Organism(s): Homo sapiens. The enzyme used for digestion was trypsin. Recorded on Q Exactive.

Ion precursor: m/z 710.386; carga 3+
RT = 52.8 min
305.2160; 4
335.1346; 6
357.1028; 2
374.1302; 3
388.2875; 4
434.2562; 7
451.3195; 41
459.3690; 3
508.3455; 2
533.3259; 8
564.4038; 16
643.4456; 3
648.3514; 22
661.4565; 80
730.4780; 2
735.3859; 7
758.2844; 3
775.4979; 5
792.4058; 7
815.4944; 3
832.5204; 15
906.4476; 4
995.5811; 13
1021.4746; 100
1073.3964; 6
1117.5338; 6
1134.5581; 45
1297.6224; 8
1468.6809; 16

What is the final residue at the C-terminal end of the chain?
K = lysine.

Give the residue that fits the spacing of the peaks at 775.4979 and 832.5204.
The gap amounts to 57.0225; the matching residue is glycine (G) at residue mass 57.0215.

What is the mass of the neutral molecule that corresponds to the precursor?
2128.136 Da, the result of (m/z minus 1.00728) times 3.

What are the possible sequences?
1) [TMTpro]-EVDSGNDIYGNPIK[TMTpro] - 99%

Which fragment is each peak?
305.2160 whole tag | 335.1346 int YGN | 374.1302 int DSGN | 434.2562 b1 | 451.3195 y1 | 533.3259 b2 | 564.4038 y2 | 643.4456 y3-H2O | 648.3514 b3 | 661.4565 y3 | 735.3859 b4 | 775.4979 y4 | 792.4058 b5 | 815.4944 y5-NH3 | 832.5204 y5 | 906.4476 b6 | 995.5811 y6 | 1021.4746 b7 | 1117.5338 b8-NH3 | 1134.5581 b8 | 1297.6224 b9 | 1468.6809 b11

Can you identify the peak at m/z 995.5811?
At m/z 995.5811: y6, corresponding to the last 6 residues (YGNPIK), charge 1+.

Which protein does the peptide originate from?
Metalloproteinase inhibitor 2 (TIMP2, P16035), residues 54 to 67.

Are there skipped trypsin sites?
Zero.